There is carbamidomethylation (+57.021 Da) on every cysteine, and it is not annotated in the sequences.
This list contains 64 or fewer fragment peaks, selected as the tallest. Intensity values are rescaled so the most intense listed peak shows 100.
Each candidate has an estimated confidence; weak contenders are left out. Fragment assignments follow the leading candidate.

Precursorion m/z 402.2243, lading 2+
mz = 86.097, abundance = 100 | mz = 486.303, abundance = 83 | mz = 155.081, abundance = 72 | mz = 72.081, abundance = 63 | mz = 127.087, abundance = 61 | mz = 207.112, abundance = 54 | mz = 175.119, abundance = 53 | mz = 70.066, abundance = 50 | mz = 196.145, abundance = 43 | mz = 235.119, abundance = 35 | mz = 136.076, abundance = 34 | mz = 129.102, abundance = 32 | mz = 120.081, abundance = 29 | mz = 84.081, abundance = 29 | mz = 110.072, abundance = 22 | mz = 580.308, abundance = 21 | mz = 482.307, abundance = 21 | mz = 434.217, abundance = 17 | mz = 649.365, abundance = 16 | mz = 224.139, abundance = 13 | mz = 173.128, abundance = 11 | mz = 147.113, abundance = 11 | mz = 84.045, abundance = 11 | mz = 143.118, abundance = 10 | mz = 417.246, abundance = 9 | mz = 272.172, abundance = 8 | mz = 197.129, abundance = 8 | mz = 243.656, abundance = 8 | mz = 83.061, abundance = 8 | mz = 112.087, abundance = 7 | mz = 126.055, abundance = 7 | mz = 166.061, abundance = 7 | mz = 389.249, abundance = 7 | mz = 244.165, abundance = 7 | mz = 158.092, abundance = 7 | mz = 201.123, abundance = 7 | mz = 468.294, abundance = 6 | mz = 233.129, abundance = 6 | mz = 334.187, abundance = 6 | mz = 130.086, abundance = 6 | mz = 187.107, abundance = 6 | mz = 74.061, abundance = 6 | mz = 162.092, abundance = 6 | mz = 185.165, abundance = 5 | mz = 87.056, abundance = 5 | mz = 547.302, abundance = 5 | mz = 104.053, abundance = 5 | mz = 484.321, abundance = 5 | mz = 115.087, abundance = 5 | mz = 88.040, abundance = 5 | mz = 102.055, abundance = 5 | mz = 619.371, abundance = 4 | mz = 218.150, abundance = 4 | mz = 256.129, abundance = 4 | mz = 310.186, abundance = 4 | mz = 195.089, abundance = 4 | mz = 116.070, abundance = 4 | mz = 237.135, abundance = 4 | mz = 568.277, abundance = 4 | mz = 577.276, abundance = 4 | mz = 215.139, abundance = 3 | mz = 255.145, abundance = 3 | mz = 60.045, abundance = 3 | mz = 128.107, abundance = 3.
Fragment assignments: 175.119 [y1+ +R], 389.249 [y3+ +TL], 486.303 [y4+ +P], 243.656 [y4++], 649.365 [y5+ +Y], 155.081 [b2+ +GP], 158.092 [y1-NH3+], 468.294 [y4-H2O+], 127.087 [a2+], 197.129 [int(TL-H2O)], 215.139 [int(TL)], 70.066 [P immonium], 74.061 [T immonium], 86.097 [L/I immonium], 112.087 [R-NH3 immonium], 136.076 [Y immonium]
Proposed sequence: GPYPTLR
Conf.: 0.98
Molecular formula: C37H58N10O10; Monoisotopic mass: 802.4337 Da; Intensity explained: 47%; Cleavages seen: 4 of 6; Organism: Dreissena polymorpha; Neutral mass: 802.434 Da; Residues the ladder does not order: G1-P2, T5-L6

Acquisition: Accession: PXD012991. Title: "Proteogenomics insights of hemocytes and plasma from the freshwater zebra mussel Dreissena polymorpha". Sample origin: Dreissena polymorpha. The protease here was trypsin. Tandem mass spectra were obtained on Q Exactive.